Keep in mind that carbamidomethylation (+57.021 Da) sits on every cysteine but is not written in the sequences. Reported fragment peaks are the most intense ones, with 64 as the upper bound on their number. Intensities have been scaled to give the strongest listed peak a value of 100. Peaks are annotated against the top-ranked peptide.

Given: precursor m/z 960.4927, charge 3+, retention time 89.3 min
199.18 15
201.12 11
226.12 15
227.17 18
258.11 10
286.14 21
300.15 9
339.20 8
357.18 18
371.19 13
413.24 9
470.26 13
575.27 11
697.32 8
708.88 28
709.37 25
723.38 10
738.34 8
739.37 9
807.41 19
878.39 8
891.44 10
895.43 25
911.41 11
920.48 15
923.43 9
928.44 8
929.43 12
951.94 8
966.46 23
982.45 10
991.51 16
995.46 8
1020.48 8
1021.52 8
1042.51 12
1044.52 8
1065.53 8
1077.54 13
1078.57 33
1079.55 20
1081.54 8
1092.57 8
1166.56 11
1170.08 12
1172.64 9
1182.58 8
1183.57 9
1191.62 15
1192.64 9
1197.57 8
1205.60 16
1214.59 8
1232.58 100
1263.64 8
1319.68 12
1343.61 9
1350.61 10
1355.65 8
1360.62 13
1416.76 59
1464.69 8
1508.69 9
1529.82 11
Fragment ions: 807.41 (y(7)), 920.48 (y(8)), 991.51 (y(9)), 1078.57 (y(10)), 1191.62 (y(11)), 1319.68 (y(13)), 1416.76 (y(14)), 708.88 (y(14)^2), 1529.82 (y(15)), 1077.54 (y(21)^2), 1170.08 (y(23)^2), 1205.60 (y(24)^2), 286.14 (b(3)), 357.18 (b(4)), 470.26 (b(5)), 1350.61 (b(14)), 226.12 (PGA internal), 258.11 (ADA internal), 300.15 (DAL internal), 339.20 (LPGA internal), 371.19 (ADAL internal)
First choice: VADALANAAGH(+15.99)LDDLPGALSALSDLHAHK (unlikely)

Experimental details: The sample material stems from Mus musculus. Recorded for this sample: strain: C57BL/6; material: jejunum enterocytes. Digest: trypsin. Ions fragmented via HCD.